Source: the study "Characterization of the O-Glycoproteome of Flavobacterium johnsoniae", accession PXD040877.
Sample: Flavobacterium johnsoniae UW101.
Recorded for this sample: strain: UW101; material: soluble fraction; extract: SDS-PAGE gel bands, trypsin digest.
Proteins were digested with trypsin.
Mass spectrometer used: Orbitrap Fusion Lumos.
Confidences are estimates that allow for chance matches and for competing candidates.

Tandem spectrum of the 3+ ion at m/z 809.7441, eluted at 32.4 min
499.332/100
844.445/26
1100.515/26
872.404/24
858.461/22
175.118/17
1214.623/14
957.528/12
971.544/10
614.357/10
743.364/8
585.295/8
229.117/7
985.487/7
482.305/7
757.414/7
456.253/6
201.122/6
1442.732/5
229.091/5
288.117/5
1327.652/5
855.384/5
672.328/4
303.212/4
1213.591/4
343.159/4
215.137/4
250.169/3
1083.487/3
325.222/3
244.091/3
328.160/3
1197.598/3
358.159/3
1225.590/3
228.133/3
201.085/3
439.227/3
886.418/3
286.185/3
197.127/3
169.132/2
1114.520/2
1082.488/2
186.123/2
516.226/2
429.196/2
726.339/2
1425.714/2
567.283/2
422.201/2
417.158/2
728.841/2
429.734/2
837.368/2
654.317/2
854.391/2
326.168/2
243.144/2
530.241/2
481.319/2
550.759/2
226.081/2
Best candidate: KNNVESAEIDLNEITE[+14.0157]DPVKR
Certainty: 90%
Modifications: methylation on E16
Error: -7.6 ppm
Share of listed intensity explained: 85%
Bonds covered: 16 of 20
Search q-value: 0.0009
Measured neutral mass: 2426.210 Da
Residues whose order the peaks leave open: K1-N2, N3-V4, N12-E13, P18-V19
Ions assigned: 169.132 [int PV-CO]; 175.118 [y1]; 197.127 [int PV]; 201.085 [int AE]; 201.122 [int VE-CO]; 215.137 [int IT]; 226.081 [int NE-H2O]; 228.133 [int LN]; 229.091 [int NN]; 229.117 [int VE]; 243.144 [b2]; 244.091 [int NE]; 250.169 [y4++]; 286.185 [y2-NH3]; 288.117 [int ESA]; 303.212 [y2]; 325.222 [int PVK]; 328.160 [int NNV]; 343.159 [int NVE]; 358.159 [int EID]; 417.158 [int ESAE]; 429.196 [int AEID]; 429.734 [y7++]; 439.227 [b4-NH3]; 456.253 [b4]; 481.319 [y4-H2O]; 482.305 [y4-NH3]; 499.332 [y4]; 550.759 [b10++]; 567.283 [b5-H2O]; 585.295 [b5]; 614.357 [y5]; 654.317 [b6-H2O]; 672.328 [b6]; 726.339 [b7-NH3]; 728.841 [b13++]; 743.364 [b7]; 757.414 [y6]; 854.391 [b8-H2O]; 855.384 [b8-NH3]; 858.461 [y7]; 872.404 [b8]; 971.544 [y8]; 985.487 [b9]; 1083.487 [b10-NH3]; 1100.515 [b10]; 1197.598 [y10-NH3]; 1213.591 [b11]; 1214.623 [y10]; 1425.714 [y12-NH3]; 1442.732 [y12]